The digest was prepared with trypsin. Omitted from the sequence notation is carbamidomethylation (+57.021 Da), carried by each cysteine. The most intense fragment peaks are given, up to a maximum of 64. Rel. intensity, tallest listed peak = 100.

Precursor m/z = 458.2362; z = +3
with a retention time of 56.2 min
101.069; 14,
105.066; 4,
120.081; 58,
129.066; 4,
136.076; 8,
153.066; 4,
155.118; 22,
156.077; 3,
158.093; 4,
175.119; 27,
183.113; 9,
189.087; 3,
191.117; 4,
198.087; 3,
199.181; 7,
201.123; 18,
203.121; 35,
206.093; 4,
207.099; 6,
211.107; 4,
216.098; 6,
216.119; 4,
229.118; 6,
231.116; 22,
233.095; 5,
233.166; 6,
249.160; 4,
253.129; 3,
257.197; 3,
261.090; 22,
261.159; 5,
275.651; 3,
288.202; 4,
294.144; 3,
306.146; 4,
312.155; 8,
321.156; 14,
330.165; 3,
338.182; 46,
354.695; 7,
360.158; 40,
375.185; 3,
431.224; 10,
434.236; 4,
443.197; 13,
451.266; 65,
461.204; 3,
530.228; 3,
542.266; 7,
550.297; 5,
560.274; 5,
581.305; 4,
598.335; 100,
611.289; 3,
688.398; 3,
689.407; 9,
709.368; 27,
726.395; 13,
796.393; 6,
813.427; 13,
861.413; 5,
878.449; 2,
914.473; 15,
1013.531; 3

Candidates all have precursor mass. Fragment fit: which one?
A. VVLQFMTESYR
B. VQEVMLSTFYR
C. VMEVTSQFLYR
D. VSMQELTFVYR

Answer: C

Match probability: 0.99
Explained peaks: 598.335 = y4; 451.266 = y3; 120.081 = imm(F); 338.182 = y2; 360.158 = b3; 203.121 = a2; 175.119 = y1; 709.368 = y5-NH3; 261.090 = ME internal; 231.116 = b2; 201.123 = VT internal; 914.473 = y7; 321.156 = y2-NH3; 813.427 = y6; 726.395 = y5; 183.113 = VT-H2O internal; 136.076 = imm(Y); 312.155 = EVT-H2O internal; 542.266 = b5-H2O; 796.393 = y6-NH3; 233.166 = FL-CO internal; 229.118 = EV internal; 216.098 = SQ internal; 233.095 = ME-CO internal; 261.159 = FL internal; 560.274 = b5; 211.107 = EV-H2O internal; 434.236 = y3-NH3; 581.305 = y4-NH3; 158.093 = y1-NH3; 461.204 = MEVT internal; 330.165 = EVT internal; 198.087 = SQ-H2O internal; 189.087 = TS internal